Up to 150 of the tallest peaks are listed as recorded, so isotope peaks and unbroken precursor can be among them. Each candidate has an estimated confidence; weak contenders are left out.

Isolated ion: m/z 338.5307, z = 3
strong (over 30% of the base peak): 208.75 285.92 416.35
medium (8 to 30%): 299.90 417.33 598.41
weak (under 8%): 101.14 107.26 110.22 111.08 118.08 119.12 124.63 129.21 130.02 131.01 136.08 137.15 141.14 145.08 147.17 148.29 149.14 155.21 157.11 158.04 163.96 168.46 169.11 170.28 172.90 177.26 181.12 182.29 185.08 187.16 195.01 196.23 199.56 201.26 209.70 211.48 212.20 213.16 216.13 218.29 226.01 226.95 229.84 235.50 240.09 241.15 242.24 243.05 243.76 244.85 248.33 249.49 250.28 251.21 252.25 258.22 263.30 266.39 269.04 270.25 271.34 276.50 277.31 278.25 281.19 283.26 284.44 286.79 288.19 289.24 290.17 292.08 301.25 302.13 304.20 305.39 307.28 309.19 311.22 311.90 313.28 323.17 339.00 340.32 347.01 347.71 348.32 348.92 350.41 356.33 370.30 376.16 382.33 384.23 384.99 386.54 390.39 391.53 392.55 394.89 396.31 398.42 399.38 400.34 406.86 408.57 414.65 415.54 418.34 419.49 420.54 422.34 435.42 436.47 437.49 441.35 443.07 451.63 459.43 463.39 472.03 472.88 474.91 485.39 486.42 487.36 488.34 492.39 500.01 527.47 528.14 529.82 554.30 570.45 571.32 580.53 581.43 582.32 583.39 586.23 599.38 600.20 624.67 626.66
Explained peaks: {"208.75": "y4^2", "416.35": "y4", "299.90": "b5^2", "598.41": "b5", "415.54": "y7^2", "136.08": "Imm-Y", "599.38": "b5 13C", "472.03": "y8^2", "485.39": "b4", "248.33": "y2", "147.17": "y1"}
Proposed peptide: ALHYLPATK - 0.99
PTMs: none
Calculated mass: 1012.5706 Da
Mass error: -0.3 ppm
Bonds covered: 6 of 8
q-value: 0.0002
Protein: Amine oxidase (IL4I1, A0A8D0TQD1)
Protein's organism: Sus scrofa
Order taken from the database: H3-Y4, P6-A7

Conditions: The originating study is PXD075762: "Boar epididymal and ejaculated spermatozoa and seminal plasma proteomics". Source organism: Sus scrofa domesticus. Sample conditions: strain: Pietrain; material: ejaculated spermatozoa; health: mature fertile; fraction: gel band 3; extract: SDS extraction, SDS-PAGE in-gel tryptic digest. Cleavage enzyme: trypsin. The measurements used LTQ Orbitrap Velos as the mass spectrometer and CID for fragmentation. MS2 resolution: low (0.5 m/z tolerance).